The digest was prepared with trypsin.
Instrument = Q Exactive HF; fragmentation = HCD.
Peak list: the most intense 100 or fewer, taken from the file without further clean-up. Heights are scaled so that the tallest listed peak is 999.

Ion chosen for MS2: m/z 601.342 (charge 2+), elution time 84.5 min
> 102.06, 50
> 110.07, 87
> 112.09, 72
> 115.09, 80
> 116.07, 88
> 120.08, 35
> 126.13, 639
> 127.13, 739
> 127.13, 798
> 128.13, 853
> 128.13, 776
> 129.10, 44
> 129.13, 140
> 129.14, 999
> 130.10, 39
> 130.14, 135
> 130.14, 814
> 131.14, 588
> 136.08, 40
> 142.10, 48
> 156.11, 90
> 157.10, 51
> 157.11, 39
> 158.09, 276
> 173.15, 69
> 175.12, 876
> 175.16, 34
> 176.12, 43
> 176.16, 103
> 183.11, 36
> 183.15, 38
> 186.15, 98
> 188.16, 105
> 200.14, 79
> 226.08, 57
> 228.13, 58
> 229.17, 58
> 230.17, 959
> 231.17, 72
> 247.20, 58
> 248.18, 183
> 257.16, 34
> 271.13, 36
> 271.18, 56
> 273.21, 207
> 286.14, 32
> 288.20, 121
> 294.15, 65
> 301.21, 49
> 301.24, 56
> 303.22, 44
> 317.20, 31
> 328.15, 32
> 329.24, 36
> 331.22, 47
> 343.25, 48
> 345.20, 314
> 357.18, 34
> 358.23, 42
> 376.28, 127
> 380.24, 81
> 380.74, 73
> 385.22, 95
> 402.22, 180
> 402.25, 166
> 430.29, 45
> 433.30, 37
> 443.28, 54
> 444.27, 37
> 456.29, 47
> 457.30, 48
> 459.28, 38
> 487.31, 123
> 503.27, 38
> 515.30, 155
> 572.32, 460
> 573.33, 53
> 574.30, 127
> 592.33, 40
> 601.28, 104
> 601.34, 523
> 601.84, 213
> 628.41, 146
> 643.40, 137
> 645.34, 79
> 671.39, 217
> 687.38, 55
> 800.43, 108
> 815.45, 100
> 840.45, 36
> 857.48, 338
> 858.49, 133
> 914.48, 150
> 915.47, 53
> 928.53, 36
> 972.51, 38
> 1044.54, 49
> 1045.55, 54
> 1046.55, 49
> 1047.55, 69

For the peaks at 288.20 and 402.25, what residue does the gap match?
Taking the difference yields 114.05, in agreement with asparagine (N), residue mass 114.04.

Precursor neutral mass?
Subtract 1.00728 from the m/z and multiply the result by 2: 1200.669 Da.

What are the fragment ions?
175.12 -> y1+; 288.20 -> y2+; 402.25 -> y3+; 687.38 -> y6+; 857.48 -> y8+; 345.20 -> b1+; 402.22 -> b2+; 515.30 -> b3+; 572.32 -> b4+; 671.39 -> b5+; 800.43 -> b6+; 914.48 -> b7+; 157.11 -> y1-H2O+; 158.09 -> y1-NH3+; 271.18 -> y2-NH3+; 385.22 -> y3-NH3+; 840.45 -> y8-NH3+; 317.20 -> a1+; 487.31 -> a3+; 643.40 -> a5+; 592.33 -> parent-H2O++; 601.34 -> parent++; 129.10 -> internal GV-CO; 157.10 -> internal GV; 200.14 -> internal NL-CO; 228.13 -> internal NL; 286.14 -> internal GVE; 357.18 -> internal ENL; 102.06 -> imm(E); 112.09 -> imm(R-NH3); 230.17 -> tag ion; 126.13 -> reporter; 127.13 -> reporter; 127.13 -> reporter; 128.13 -> reporter; 128.13 -> reporter; 129.13 -> reporter; 129.14 -> reporter; 130.14 -> reporter; 130.14 -> reporter; 131.14 -> reporter; 176.12 -> y1+ isotope; 231.17 -> tag ion isotope; 573.33 -> b4+ isotope; 601.84 -> parent++ isotope; 858.49 -> y8+ isotope; 915.47 -> b7+ isotope

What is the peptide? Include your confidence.
[+229.1629]-DGLGVENLR
Chance of being right: 99%